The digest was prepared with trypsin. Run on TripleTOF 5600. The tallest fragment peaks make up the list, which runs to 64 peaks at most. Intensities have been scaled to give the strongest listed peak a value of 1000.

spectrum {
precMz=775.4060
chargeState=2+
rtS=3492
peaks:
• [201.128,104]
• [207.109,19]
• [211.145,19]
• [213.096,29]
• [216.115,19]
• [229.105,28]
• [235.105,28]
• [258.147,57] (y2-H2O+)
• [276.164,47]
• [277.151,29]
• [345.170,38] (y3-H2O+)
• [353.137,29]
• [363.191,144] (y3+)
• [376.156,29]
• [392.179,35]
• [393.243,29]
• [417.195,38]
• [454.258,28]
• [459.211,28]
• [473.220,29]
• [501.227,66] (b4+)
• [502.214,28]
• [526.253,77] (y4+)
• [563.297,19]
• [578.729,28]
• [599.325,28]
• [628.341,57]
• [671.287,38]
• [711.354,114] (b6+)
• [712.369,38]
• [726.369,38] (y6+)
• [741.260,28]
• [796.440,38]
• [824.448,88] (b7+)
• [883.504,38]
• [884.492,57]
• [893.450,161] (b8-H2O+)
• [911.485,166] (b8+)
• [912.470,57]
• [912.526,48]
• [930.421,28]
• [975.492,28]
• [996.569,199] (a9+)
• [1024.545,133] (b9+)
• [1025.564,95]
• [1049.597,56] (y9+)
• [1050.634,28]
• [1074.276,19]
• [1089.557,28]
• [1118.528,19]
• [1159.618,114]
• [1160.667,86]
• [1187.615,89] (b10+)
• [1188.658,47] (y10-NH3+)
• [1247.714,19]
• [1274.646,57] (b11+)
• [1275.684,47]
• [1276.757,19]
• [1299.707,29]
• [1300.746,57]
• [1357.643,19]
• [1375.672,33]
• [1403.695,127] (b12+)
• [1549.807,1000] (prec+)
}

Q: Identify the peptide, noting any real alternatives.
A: {"[Acetyl]-AC[Carbamidomethyl]ARPLISIYSEK": "almost certain"}

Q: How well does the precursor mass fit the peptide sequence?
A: By calculation the m/z is 775.4058, which means an error of +0.3 ppm.